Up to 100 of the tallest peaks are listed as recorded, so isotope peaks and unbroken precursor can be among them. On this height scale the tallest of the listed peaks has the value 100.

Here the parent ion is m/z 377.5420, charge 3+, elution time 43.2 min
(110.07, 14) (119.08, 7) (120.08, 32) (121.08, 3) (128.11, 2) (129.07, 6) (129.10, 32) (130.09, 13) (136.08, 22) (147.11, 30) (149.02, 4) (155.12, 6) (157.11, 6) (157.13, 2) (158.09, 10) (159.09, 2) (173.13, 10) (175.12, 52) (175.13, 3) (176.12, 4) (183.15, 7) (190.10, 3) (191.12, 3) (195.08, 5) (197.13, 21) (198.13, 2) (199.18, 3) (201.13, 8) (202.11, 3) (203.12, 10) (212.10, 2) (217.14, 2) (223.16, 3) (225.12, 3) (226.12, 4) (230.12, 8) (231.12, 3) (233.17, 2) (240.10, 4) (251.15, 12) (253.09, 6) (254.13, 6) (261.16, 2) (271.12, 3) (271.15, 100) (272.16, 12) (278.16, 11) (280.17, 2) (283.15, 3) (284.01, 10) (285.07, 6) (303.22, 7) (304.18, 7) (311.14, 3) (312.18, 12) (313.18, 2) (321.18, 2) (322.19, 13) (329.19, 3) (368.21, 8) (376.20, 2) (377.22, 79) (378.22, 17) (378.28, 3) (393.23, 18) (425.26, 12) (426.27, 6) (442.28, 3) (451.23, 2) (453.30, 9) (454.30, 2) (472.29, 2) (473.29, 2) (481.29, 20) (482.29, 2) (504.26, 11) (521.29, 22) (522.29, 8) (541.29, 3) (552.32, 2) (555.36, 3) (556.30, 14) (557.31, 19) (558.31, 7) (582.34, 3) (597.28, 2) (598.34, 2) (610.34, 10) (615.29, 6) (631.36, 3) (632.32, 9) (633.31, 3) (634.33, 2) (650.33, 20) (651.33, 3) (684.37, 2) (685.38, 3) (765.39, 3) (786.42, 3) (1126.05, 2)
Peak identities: y1 175.12 | y2 322.19 | y3 393.23 | y4 521.29 | y5 650.33 | b2 271.15 | b3 368.21 | b4 481.29 | b5 610.34 | y1-18 157.11 | y1-17 158.09 | y2-18 304.18 | y4-17 504.26 | y5-18 632.32 | y5-17 633.31 | b2-17 254.13 | a4 453.30 | a5 582.34 | NP internal 212.10 | imm F 120.08 | imm F 13C 121.08 | y1 13C 176.12 | b2 13C 272.16 | a4 13C 454.30 | b4 13C 482.29 | y4 13C 522.29 | y5 13C 651.33
Call: RNPLEQAFR (confidence 99%)
PTMs: none
Molecular formula: C49H79N17O14
Calculated mass: 1129.5992 Da
Bonds covered: 7 of 8
Source protein: Fatty acyl-CoA reductase 1 (FAR1, Q8WVX9)
Protein's organism: Homo sapiens
Order taken from the database: R1-N2

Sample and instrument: organism=Homo sapiens. Protein cleavage by trypsin. Fragmentation by HCD.